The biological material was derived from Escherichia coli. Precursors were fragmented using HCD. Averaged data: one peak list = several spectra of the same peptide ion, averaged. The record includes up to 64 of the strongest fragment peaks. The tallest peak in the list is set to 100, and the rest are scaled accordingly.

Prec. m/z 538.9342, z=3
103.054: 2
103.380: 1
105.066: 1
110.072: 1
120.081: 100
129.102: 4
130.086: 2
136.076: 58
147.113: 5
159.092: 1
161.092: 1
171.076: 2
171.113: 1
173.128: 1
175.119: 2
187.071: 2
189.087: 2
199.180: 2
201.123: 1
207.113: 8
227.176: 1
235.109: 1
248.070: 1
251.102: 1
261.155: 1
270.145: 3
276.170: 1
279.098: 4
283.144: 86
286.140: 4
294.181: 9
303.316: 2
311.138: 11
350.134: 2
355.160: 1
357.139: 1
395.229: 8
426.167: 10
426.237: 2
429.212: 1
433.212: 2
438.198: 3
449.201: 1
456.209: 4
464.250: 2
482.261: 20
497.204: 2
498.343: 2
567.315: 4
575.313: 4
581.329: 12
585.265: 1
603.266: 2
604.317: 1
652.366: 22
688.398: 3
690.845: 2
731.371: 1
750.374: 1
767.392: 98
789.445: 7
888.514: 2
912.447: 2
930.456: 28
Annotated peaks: 110.07: immonium H, 120.08: immonium F, 175.12: y1, 207.11: a2, 235.11: b2, 498.34: y4, 567.32: y9++, 690.85: y11++
Candidates:
* SFSC[+57.0215]PLC[+57.0215]HQPLLR	fairly confident
Elemental formula: C70H111N21O19S2
Calculated mass: 1613.7807 Da
Bonds covered: 4 of 12